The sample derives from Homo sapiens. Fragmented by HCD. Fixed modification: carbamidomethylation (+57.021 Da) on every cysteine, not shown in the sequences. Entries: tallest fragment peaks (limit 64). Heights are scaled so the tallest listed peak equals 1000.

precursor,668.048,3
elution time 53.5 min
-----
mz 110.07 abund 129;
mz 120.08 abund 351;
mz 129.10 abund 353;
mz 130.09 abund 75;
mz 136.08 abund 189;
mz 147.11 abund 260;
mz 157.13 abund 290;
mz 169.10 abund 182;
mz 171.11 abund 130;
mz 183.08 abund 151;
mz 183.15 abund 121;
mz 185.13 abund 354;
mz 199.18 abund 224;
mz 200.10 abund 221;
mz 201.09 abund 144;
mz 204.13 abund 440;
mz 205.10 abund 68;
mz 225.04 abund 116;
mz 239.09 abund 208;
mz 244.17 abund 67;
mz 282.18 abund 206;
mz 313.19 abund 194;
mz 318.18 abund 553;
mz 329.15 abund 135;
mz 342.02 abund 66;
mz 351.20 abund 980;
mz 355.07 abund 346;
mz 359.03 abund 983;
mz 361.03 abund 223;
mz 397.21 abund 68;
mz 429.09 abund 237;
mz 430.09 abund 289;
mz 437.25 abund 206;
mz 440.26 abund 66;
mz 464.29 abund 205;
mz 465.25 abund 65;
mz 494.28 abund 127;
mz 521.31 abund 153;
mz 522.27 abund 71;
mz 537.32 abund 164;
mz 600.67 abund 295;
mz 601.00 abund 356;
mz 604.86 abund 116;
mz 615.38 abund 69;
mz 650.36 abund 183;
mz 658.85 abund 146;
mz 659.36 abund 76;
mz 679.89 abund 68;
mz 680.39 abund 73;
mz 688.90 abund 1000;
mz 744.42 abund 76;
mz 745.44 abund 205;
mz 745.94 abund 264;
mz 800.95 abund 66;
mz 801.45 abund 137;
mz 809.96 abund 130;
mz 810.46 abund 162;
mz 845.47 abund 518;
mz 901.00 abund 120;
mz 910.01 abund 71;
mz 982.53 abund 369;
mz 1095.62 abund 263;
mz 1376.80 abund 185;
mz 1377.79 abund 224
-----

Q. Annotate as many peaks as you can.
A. 147.11 [y1], 615.38 [y5], 744.42 [y6], 845.47 [y7], 982.53 [y8], 1095.62 [y9], 604.86 [y10(2+)], 688.90 [y12(2+)], 745.44 [y13(2+)], 809.96 [y14(2+)], 185.13 [b2], 313.19 [b3], 129.10 [y1-H2O], 130.09 [y1-NH3], 679.89 [y12-H2O(2+)], 800.95 [y14-H2O(2+)], 801.45 [y14-NH3(2+)], 901.00 [y16-NH3(2+)], 157.13 [a2], 282.18 [int(LPA)], 329.15 [int(QAE)], 110.07 [immonium H], 680.39 [y12-H2O(2+) isotope], 745.94 [y13(2+) isotope], 810.46 [y14(2+) isotope]

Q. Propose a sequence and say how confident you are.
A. LAQAELPAILHTELNLQK 0.99